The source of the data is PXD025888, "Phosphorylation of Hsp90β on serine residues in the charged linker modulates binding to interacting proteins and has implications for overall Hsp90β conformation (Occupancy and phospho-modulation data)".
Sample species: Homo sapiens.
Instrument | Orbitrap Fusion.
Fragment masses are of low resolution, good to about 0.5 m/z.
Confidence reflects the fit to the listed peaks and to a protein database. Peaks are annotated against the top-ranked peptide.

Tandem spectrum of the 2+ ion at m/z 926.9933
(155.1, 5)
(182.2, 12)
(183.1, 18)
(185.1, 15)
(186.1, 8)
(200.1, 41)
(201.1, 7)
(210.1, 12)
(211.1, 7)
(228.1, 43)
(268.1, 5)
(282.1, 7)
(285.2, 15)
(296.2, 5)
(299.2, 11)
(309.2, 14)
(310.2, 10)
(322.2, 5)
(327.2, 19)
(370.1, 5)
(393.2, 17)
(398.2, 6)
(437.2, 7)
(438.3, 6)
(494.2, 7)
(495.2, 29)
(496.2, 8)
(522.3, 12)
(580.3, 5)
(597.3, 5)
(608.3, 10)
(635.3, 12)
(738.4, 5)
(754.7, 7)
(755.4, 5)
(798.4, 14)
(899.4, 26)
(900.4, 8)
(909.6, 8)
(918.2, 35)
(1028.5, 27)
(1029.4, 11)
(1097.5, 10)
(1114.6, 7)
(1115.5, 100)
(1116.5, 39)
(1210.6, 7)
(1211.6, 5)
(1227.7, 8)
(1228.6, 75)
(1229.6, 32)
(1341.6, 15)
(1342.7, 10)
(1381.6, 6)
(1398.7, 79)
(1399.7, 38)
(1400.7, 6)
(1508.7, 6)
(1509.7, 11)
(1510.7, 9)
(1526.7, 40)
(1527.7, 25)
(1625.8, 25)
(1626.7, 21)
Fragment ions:
- y1 +R(+10.01), 185.1
- y2 +H, 322.2
- y3 +A, 393.2
- y4 +E, 522.3
- y5 +L, 635.3
- y6 +Y, 798.4
- y7 +T, 899.4
- y8 +E, 1028.5
- y9 +S, 1115.5
- y10 +L, 1228.6
- y11 +L, 1341.6
- y12 +G, 1398.7
- y13 +Q, 1526.7
- y14 +V, 1625.8
- b2 +QV, 228.1
- b3 +V, 327.2
- b7, 738.4
- y9-H2O, 1097.5
- y10-H2O, 1210.6
- y12-NH3, 1381.6
- y13-H2O, 1508.7
- y13-NH3, 1509.7
- b2-H2O, 210.1
- b3-H2O, 309.2
- b4-H2O, 437.2
- b5-H2O, 494.2
- b5-NH3, 495.2
- b6-NH3, 608.3
- a2, 200.1
- a3, 299.2
- a6, 597.3
- parent-H2O^2, 918.2
- b5-NH3 M+1, 496.2
- y7 M+1, 900.4
- y8 M+1, 1029.4
- y9 M+1, 1116.5
- y10 M+1, 1229.6
- y11 M+1, 1342.7
- y12 M+1, 1399.7
- y13-NH3 M+1, 1510.7
- y13 M+1, 1527.7
- y14 M+1, 1626.7
Potential peptides:
1. QVVQGLLSETYLEAHR(+10.01) (confidence 99%)
Formula: C75[13C]6H131N19[15N]4O26
Intensity explained: 85%
Bond coverage: 14 of 15
Taxon: Homo sapiens
Neutral mass: 1851.972 Da